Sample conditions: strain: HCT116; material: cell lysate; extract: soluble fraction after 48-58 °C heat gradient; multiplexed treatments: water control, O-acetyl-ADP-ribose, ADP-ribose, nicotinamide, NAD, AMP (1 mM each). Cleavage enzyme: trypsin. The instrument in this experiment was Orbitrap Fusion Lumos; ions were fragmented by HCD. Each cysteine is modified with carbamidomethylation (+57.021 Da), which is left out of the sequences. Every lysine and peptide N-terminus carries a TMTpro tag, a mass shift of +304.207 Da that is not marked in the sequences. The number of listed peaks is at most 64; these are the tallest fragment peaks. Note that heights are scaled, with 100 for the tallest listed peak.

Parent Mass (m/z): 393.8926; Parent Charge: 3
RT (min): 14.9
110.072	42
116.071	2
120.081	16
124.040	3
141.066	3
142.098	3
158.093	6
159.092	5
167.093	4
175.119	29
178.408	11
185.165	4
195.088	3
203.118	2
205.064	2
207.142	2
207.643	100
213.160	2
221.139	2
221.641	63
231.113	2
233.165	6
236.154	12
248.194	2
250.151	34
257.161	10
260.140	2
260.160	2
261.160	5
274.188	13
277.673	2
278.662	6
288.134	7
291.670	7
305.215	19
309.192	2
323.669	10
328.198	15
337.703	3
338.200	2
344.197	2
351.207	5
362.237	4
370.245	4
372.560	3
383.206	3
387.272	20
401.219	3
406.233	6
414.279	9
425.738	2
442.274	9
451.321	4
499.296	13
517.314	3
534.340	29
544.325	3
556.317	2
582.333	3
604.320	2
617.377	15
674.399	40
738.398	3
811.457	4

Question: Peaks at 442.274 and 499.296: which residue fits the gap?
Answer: A gap of 57.022 fits glycine (G), residue mass 57.021.

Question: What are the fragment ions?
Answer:
y1 +R: 175.12
y2 +V: 274.19
y3 +L: 387.27
y4 +F: 534.34
y6 +GM[Oxidation]: 738.40
b1 +H: 442.27
b1++: 221.64
b2 +G: 499.30
b2++: 250.15
b3++ +M[Oxidation]: 323.67
y1-NH3: 158.09
y2-NH3: 257.16
y3-NH3: 370.25
y4-NH3: 517.31
y5-CH4SO: 617.38
y6-CH4SO: 674.40
b3-CH4SO: 582.33
a1: 414.28
precursor-CH4SO+++: 372.56
int(LV-CO): 185.17
int(GM[Oxidation]): 205.06
int(LV): 213.16
int(FL-CO): 233.17
int(FL): 261.16
Imm-H: 110.07
Imm-F: 120.08
intact tag: 305.22

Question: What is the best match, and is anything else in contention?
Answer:
- HGM[Oxidation]FLVR [99%]

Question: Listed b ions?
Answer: b1, b2 and b3.

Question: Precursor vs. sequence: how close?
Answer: Referenced to the computed m/z of 393.8924, the error is +0.4 ppm.